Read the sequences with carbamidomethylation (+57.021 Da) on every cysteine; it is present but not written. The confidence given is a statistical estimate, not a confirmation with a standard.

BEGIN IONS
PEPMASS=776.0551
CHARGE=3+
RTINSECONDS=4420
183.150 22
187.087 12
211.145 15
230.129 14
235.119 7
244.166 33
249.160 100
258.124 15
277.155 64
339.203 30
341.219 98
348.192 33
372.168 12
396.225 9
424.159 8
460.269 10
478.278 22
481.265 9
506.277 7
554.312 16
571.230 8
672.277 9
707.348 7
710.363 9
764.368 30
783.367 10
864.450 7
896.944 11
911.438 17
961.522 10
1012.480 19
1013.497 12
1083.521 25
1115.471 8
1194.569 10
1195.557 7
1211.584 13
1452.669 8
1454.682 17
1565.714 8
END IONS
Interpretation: YIAWPLQGWQATFGGGDHPPK (confidence 99%)
Mods: none
Formula: C111H152N28O28
Monoisotopic mass: 2325.1331 Da
Mass error: +4.5 ppm
Matched intensity: 83%
Protein match: Glutathione S-transferase class-mu 26 kDa isozyme (P08515)
Organism: Schistosoma japonicum
Fragment assignments: 249.160 a2+, 341.219 y3+, 277.155 b2+, 244.166 y2+, 348.192 b3+, 764.368 y8+, 339.203 int. PLQ, 1083.521 y11+, 183.150 int. PL-CO, 478.278 y4+, 1012.480 y10+, 911.438 y9+, 1454.682 y14+, 258.124 int. AW, 211.145 int. PL, 230.129 int. AW-CO, 1211.584 y12+, 372.168 int. QGW, 896.944 y17++, 783.367 y15-NH3++, 460.269 y4-H2O+, 710.363 int. PLQGWQ, 396.225 int. PLQG, 1565.714 y15-NH3+, 235.119 int. HP, 707.348 y7+

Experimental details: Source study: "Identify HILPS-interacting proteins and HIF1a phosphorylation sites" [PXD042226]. The sample was prepared from Homo sapiens. Proteolytic enzyme: trypsin. The mass spectrometer used was Q Exactive, with HCD as the fragmentation method.